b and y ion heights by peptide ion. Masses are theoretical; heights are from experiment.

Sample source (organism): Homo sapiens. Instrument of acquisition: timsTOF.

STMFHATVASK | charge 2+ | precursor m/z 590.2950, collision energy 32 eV
234.14	37	y2
305.18	59	y3
320.13	17	b3
404.25	14	y4
467.20	20	b4
505.30	28	y5
576.34	100	y6
604.25	43	b5
675.29	17	b6
713.39	83	y7
776.34	7	b7
860.46	17	y8
875.41	30	b8
946.45	26	b9
991.50	48	y9
1033.48	23	b10
1092.55	10	y10

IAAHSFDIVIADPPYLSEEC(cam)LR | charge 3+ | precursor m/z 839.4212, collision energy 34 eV
477.76	35	b9^2
480.26	26	b5
534.30	33	b10^2
569.82	21	b11^2
577.28	14	y4
583.78	25	y9^2
627.32	80	b6
627.33	16	b12^2
632.31	100	y10^2
675.86	19	b13^2
689.82	53	y11^2
706.32	18	y5
724.38	30	b14^2
725.34	26	y12^2
742.35	22	b7
781.88	15	y13^2
793.35	16	y6
831.41	13	y14^2
855.44	25	b8
862.46	23	b16^2
887.96	9	y15^2
906.43	8	y7
954.50	22	b9
1067.59	12	b10
1069.50	16	y8
1138.63	14	b11
1166.55	17	y9
1166.57	11	y20^2
1171.57	13	b21^2
1253.65	17	b12
1263.60	10	y10
1378.63	16	y11
1449.67	7	y12

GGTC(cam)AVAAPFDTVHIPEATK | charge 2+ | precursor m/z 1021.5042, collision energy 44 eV
376.13	59	b4
545.29	59	y5
546.23	71	b6
617.27	100	b7
658.38	74	y6
688.31	34	b8
795.44	86	y7
995.55	41	y9
1354.70	33	y12
1425.74	59	y13
1496.77	60	y14
1497.72	42	b15

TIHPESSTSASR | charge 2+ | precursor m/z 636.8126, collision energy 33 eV
352.20	92	b3
420.22	38	y4
695.33	100	y7
824.37	62	y8
921.43	94	y9

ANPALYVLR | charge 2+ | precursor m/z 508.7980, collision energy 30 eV
283.14	17	b3
288.20	18	y2
354.18	8	b4
387.27	10	y3
550.33	30	y4
630.32	7	b6
663.42	62	y5
729.39	7	b7
734.46	54	y6
831.51	100	y7

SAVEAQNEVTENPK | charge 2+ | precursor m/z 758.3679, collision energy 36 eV
244.17	15	y2
258.14	40	b3
358.21	35	y3
387.19	87	b4
458.22	42	b5
487.25	36	y4
586.28	100	b6
588.30	74	y5
687.37	75	y6
700.33	26	b7
816.41	37	y7
829.37	35	b8
928.44	26	b9
930.45	60	y8
1029.48	13	b10
1058.51	32	y9
1129.55	68	y10
1158.53	22	b11
1258.59	22	y11
1272.57	9	b12
1357.66	23	y12

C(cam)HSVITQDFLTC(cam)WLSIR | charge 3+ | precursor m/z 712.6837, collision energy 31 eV
298.10	36	b2
375.24	61	y3
385.13	58	b3
417.72	100	y6^2
471.21	68	b8^2
484.20	56	b4
488.32	26	y4
597.28	38	b5
598.32	49	y9^2
601.29	63	b10^2
674.40	62	y5
698.33	29	b6
826.39	12	b7
834.43	24	y6
935.48	37	y7
941.41	24	b8
1048.56	18	y8
1088.48	33	b9
1195.63	28	y9
1201.57	23	b10

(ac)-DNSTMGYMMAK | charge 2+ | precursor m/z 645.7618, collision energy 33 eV
218.15	45	y2
272.09	41	b2
349.19	25	y3
359.12	33	b3
460.17	31	b4
480.23	45	y4
591.21	32	b5
643.29	64	y5
700.32	100	y6
811.29	50	b7
831.36	57	y7
932.40	80	y8
1019.44	32	y9
1133.48	13	y10

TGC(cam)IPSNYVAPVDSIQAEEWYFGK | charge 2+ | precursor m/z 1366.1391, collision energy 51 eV
319.11	100	b3
351.20	57	y3
616.28	64	b6
829.39	51	y6
893.38	62	b8
958.43	43	y7
992.45	48	b9
1063.49	46	b10
1160.54	42	b11
1357.64	97	y11